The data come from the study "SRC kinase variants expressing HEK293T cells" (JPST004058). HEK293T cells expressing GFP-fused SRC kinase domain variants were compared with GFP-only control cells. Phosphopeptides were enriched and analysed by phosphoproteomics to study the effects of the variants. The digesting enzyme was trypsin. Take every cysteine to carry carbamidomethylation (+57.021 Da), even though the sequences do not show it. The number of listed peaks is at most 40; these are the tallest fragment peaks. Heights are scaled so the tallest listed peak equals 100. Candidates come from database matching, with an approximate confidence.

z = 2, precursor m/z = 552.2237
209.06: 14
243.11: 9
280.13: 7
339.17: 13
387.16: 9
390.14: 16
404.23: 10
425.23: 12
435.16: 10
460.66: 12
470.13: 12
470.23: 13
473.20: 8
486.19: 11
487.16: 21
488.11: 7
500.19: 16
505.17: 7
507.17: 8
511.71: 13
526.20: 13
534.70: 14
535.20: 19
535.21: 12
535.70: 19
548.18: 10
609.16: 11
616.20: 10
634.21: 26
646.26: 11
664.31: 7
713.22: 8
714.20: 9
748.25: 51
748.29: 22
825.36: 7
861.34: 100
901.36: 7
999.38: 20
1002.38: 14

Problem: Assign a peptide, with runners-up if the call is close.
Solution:
#1 NQLNEDY[Phospho]K (0.99)

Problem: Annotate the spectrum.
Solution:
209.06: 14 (unknown)
243.11: 9 (b2)
280.13: 7 (unknown)
339.17: 13 (b3-NH3)
387.16: 9 (unknown)
390.14: 16 (y2)
404.23: 10 (unknown)
425.23: 12 (unknown)
435.16: 10 (unknown)
460.66: 12 (unknown)
470.13: 12 (unknown)
470.23: 13 (b4)
473.20: 8 (unknown)
486.19: 11 (y7-H2O(2+))
487.16: 21 (y3-H2O)
488.11: 7 (int(EDY[Phospho]))
500.19: 16 (unknown)
505.17: 7 (y3)
507.17: 8 (unknown)
511.71: 13 (unknown)
526.20: 13 (unknown)
534.70: 14 (unknown)
535.20: 19 (unknown)
535.21: 12 (unknown)
535.70: 19 (unknown)
548.18: 10 (unknown)
609.16: 11 (unknown)
616.20: 10 (y4-H2O)
634.21: 26 (y4)
646.26: 11 (unknown)
664.31: 7 (unknown)
713.22: 8 (unknown)
714.20: 9 (unknown)
748.25: 51 (y5)
748.29: 22 (unknown)
825.36: 7 (unknown)
861.34: 100 (y6)
901.36: 7 (unknown)
999.38: 20 (unknown)
1002.38: 14 (unknown)

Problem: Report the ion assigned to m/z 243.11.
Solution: At m/z 243.11: b2, corresponding to the first 2 residues (NQ), charge 1+.

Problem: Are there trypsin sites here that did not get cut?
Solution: No site was missed.

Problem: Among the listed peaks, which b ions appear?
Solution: b2 and b4.